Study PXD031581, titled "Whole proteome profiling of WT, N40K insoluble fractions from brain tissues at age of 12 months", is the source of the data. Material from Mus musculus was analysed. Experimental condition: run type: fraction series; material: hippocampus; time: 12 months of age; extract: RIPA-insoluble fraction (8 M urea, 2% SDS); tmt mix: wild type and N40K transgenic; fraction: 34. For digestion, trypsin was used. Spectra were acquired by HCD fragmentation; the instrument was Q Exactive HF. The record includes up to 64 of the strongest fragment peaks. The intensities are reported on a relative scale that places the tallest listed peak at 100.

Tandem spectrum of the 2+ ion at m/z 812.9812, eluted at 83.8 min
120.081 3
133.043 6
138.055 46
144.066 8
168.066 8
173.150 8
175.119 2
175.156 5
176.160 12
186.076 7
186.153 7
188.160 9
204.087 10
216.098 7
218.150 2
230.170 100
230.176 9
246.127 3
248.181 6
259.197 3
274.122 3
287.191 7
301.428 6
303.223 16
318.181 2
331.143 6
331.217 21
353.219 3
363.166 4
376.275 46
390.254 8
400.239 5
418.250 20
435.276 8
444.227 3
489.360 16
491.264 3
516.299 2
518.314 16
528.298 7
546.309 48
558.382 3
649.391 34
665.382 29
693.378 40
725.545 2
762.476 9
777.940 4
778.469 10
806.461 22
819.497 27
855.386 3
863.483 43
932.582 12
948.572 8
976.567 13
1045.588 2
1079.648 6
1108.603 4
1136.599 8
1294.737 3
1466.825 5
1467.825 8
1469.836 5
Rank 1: (+229.16)-TSQFLGIC(+57.02)IK(+229.16)
Estimated probability: 99%
PTMs: a TMT 6/10/11-plex tag on the N-terminus, carbamidomethylation on C8 and a TMT 6/10/11-plex tag on K10
Formula: C68[13C]8H127N15[15N]2O19S
Theoretical neutral mass: 1623.9424 Da
Explained intensity: 75%
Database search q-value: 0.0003
Protein: Large ribosomal subunit protein bL19m (Mrpl19, Q9D338)
Position in protein: 130-139
Species: Mus musculus
Residues whose order the peaks leave open: none
Fragment ions:
imm(F) 120.081
imm(C(cam)) 133.043
int SQ 216.098
tag ion 230.170
int IC(+57.02)-CO 246.127
int IC(+57.02) 274.122
a1 303.223
int FLG 318.181
int GIC(+57.02) 331.143
b1 331.217
int SQF 363.166
y1 376.275
a2 390.254
b2-H2O 400.239
b2 418.250
int LGIC(+57.02) 444.227
y2 489.360
a3 518.314
b3-H2O 528.298
b3 546.309
y3 649.391
a4 665.382
b4 693.378
y4 762.476
a5 778.469
b5 806.461
y5 819.497
b6 863.483
y6 932.582
a7 948.572
b7 976.567
y7 1079.648
a8 1108.603
b8 1136.599
y9 1294.737